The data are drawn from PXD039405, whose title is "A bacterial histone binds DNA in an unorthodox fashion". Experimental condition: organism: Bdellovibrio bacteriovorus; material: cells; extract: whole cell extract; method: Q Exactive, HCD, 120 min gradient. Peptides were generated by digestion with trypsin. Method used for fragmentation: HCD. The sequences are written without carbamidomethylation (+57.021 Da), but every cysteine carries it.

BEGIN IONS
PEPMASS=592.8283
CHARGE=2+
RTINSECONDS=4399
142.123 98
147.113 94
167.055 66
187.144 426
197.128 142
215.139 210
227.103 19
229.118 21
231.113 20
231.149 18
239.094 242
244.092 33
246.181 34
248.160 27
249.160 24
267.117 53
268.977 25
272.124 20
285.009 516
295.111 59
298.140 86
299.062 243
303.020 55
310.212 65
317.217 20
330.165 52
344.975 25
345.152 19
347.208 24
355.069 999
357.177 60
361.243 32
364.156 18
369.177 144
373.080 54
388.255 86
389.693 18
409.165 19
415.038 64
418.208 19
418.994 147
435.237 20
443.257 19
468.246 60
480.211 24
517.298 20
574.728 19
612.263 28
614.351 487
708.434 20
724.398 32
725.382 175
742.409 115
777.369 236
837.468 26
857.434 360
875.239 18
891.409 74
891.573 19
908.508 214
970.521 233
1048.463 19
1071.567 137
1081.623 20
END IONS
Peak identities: 147.113 y(1), 246.181 y(2), 317.217 y(3), 388.255 y(4), 517.298 y(5), 614.351 y(6), 742.409 y(7), 857.434 y(8), 970.521 y(9), 1071.567 y(10), 215.139 b(2), 724.398 y(7)-H2O, 725.382 y(7)-NH3, 197.128 b(2)-H2O, 310.212 b(3)-H2O, 187.144 a(2), 272.124 EAA internal, 298.140 PEA internal, 330.165 TLD internal, 357.177 LDQ internal, 369.177 PEAA internal, 468.246 PEAAV internal
Best candidate: ITLDQPEAAVK
Posterior probability: 0.99
Other candidates: none in contention
Modified residues: none; Chemical formula: C52H89N13O18; Calculated mass: 1183.6449 Da; Intensity explained: 45%; Bonds covered: 10 of 10; Organism: Bdellovibrio bacteriovorus; Measured neutral mass: 1183.642 Da; Order not fixed by the main ion series: none
Further peaks fit a co-eluting peptide: FKAEAYILTK (2+), giving 248.160 y(2), 347.208 b(3), 361.243 y(3), 837.468 y(7), 908.508 y(8)